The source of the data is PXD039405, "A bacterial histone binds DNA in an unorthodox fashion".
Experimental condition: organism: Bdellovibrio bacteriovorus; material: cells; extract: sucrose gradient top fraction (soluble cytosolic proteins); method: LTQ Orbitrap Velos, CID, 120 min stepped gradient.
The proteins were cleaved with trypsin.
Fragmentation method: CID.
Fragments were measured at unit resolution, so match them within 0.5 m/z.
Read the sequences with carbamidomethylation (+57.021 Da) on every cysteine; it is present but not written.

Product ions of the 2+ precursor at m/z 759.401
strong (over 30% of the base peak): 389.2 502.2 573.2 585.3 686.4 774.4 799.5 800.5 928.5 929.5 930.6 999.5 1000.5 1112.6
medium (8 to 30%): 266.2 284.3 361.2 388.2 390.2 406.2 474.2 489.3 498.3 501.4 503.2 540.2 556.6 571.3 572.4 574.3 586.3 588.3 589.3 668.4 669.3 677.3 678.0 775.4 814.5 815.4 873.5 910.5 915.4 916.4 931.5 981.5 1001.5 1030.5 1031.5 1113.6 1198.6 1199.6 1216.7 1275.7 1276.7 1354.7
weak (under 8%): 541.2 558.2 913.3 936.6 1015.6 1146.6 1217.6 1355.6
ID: QNYLAEITSTIHK
P(correct): 99%
Molecular formula: C67H108N18O22 | Theoretical neutral mass: 1516.7886 Da | Matched intensity: 64% | Bonds covered: 9 of 12 | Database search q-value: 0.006 | From protein: Fused isobutyryl-CoA mutase (icmF, Q6MLZ8) | Position in protein: 433-445 | Protein's organism: Bdellovibrio bacteriovorus | Observed mass: 1516.787 Da | Stretches of unproven order: Q1-N2, T10-I11, H12-K13
Peak identities: y2 (284.3); y4 (498.3); y5 (585.3); y6 (686.4); y7 (799.5); y8 (928.5); y9 (999.5); y10 (1112.6); y11 (1275.7); b3 (406.2); y2-H2O (266.2); y6-H2O (668.4); y8-H2O (910.5); y9-H2O (981.5); b3-H2O (388.2); b3-NH3 (389.2); b4-NH3 (502.2); b5-NH3 (573.2); b8-H2O (915.4); b8-NH3 (916.4); b11-H2O (1216.7); b12-NH3 (1354.7); b3-NH3 isotope (390.2); b4-NH3 isotope (503.2); b5-NH3 isotope (574.3); y5 isotope (586.3); y7 isotope (800.5); y8 isotope (929.5); y9 isotope (1000.5); y10 isotope (1113.6); y11 isotope (1276.7); b12-NH3 isotope (1355.6)